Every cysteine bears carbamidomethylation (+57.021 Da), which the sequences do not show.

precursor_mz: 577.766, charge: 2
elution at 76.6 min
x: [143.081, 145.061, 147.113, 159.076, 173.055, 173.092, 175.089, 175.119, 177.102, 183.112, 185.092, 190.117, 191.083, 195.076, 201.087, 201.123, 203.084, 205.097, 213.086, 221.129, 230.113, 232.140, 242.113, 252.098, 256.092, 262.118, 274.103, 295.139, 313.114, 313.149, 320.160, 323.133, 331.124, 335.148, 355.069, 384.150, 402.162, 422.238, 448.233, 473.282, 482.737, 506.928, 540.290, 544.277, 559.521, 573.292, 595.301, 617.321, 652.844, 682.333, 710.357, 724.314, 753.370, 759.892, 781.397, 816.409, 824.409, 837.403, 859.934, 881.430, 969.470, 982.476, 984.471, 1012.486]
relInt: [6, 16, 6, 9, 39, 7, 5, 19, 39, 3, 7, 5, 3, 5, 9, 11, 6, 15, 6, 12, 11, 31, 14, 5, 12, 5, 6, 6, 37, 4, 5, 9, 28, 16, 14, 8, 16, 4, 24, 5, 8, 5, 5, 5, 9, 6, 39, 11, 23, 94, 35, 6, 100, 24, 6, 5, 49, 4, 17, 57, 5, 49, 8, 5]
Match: [+43.0058]-ETGAASFLCR (confidence 0.99)
Modified residues: carbamylation on the N-terminus
Intensity explained: 60%
Observed mass: 1153.517 Da
Order not shown by the fragments: none
Marked peaks:
mz,ion
175.12,y1
335.15,y2
448.23,y3
595.30,y4
682.33,y5
753.37,y6
824.41,y7
881.43,y8
982.48,y9
173.06,b1
274.10,b2
331.12,b3
402.16,b4
482.74,y9-H2O²⁺
256.09,b2-H2O
313.11,b3-H2O
384.15,b4-H2O
145.06,a1
143.08,internal AA
159.08,internal TG
230.11,internal TGA

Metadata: The analysed material came from Homo sapiens. Recorded for this sample: strain: NB4; material: cells; medium: RPMI-1640; method: label-free nanoLC-MS/MS, Q Exactive, Top10 HCD. The protease used was trypsin. MS/MS fragmentation: HCD.